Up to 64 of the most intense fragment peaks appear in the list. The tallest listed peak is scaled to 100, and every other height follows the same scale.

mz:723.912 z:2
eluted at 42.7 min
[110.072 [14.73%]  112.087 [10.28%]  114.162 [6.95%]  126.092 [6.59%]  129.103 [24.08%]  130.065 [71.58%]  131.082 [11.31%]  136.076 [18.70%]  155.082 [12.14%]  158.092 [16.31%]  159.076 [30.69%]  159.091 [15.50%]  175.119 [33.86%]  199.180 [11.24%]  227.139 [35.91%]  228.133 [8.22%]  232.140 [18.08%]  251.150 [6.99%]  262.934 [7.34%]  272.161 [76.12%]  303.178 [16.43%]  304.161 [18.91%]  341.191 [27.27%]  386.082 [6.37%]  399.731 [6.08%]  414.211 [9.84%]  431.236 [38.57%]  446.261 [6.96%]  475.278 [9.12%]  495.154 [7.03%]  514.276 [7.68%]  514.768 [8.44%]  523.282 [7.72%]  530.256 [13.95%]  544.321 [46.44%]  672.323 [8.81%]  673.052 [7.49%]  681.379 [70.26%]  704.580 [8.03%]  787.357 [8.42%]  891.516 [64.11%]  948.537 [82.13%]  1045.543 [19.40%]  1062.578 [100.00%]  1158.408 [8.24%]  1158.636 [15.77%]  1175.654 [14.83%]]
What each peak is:
y1: 175.119
y3: 303.178
y4: 431.236
y5: 544.321
y6: 681.379
y8: 891.516
y8 2+: 446.261
y9: 948.537
y10: 1062.578
y11: 1175.654
b2: 159.076
b3: 272.161
y1-NH3: 158.092
y4-NH3: 414.211
y10-NH3 2+: 523.282
y11-NH3: 1158.636
a2: 131.082
internal GP: 155.082
internal IN: 228.133
internal IH: 251.150
H immonium: 110.072
R-NH3 immonium: 112.087
Sequence: SAIINGPIHLQGAR (99%)
Elemental formula: C63H107N21O18; Calculated monoisotopic mass: 1445.8103 Da; Share of listed intensity explained: 65%; Cleavages seen: 10 of 13; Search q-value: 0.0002; Stretches of unproven order: S1-A2, P7-I8, G12-A13

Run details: organism=Priestia megaterium NBRC 15308 = ATCC 14581. Conditions of this sample: strain: NBRC 15308 (ATCC 14581). Digest: trypsin. Data were collected on Q Exactive.